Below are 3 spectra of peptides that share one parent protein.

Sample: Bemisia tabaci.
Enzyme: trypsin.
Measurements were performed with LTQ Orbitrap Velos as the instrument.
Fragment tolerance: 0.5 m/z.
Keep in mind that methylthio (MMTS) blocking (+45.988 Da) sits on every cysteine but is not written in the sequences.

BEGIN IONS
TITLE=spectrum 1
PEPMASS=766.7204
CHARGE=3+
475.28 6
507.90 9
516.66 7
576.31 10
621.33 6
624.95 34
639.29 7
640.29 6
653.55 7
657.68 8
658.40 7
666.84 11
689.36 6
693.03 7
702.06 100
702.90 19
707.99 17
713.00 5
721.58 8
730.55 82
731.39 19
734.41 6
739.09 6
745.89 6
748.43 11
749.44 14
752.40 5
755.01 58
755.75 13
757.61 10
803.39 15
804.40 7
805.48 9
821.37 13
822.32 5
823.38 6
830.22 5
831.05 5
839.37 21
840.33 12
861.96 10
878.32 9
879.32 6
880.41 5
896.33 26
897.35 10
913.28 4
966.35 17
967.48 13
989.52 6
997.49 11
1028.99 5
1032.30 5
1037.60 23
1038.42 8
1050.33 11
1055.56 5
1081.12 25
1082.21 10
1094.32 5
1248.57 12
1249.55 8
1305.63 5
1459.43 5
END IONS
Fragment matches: y5 at 475.28, b11-H2O++ at 516.66, y6 or y11++ at 576.31, y12++ at 624.95, b6 at 639.29, y13++ at 653.55, b14++ at 666.84, y7 at 689.36, y14++ at 702.06, y15++ at 730.55, b15++ at 748.43, y8 at 803.39, y8 isotope at 804.40, b16++ at 805.48, b8-H2O or y17-H2O++ at 821.37, b8 at 839.37, b8 isotope at 840.33, b17++ at 861.96, b9-H2O at 878.32, b9 at 896.33, b9 isotope at 897.35, y9 at 966.35, y9 isotope at 967.48, b20++ at 997.49, y21++ at 1037.60, b11 at 1050.33, y22++ at 1081.12, y12 at 1248.57, y12 isotope at 1249.55, y13 at 1305.63
Peptide: HSGKNDSIGPGPGQYNITGLSAK 99%

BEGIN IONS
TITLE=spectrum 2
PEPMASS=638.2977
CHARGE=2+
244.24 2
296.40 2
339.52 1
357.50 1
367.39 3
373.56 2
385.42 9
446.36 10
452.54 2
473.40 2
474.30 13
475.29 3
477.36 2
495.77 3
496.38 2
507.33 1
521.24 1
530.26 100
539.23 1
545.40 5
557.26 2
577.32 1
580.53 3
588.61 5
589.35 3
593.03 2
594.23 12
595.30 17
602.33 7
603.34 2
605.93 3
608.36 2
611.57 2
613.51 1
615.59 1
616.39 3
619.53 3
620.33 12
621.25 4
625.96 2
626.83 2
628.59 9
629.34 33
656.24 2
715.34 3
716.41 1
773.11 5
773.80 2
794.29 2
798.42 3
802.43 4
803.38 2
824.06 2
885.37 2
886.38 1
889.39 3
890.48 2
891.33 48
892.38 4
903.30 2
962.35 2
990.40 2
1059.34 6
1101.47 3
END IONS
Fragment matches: b4 at 385.42, y8++ at 446.36, y10++ at 530.26, precursor-H2O++ at 629.34, y8 at 891.33, y8 isotope at 892.38, y10 at 1059.34, a11 at 1101.47
Peptide: DTPAPGSYNPEK 99%

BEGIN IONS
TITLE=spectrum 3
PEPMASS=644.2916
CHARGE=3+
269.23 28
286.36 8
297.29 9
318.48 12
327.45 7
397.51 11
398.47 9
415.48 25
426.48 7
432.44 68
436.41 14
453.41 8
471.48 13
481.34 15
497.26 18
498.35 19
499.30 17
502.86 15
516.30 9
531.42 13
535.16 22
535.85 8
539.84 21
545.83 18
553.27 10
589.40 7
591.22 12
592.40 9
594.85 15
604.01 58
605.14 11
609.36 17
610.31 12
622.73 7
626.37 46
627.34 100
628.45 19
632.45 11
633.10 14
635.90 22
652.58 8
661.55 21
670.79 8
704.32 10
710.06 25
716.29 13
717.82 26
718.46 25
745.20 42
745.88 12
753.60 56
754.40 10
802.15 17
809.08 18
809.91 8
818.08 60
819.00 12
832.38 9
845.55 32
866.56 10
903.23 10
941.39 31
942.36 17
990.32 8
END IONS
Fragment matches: y8++ at 471.48, b4 at 497.26, y5 at 553.27, y15+++ or y10-H2O++ at 594.85, y10++ at 604.01, y11++ at 661.55, y6 at 716.29, y12++ at 717.82, y13++ at 753.60, y14++ at 818.08, y8 at 941.39, y8 isotope at 942.36, b8 at 990.32
Peptide: CFEALDHKPQYSFGSR 99%

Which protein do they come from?
Outer dense fiber protein 3 (BEMITA_LOCUS11896, A0A9P0ALU8).

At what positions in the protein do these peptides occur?
HSGKNDSIGPGPGQYNITGLSAK (58-80), CFEALDHKPQYSFGSR (184-199), DTPAPGSYNPEK (207-218).

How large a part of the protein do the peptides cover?
Residues covered: 51; residues in the protein: 292; coverage: 17%.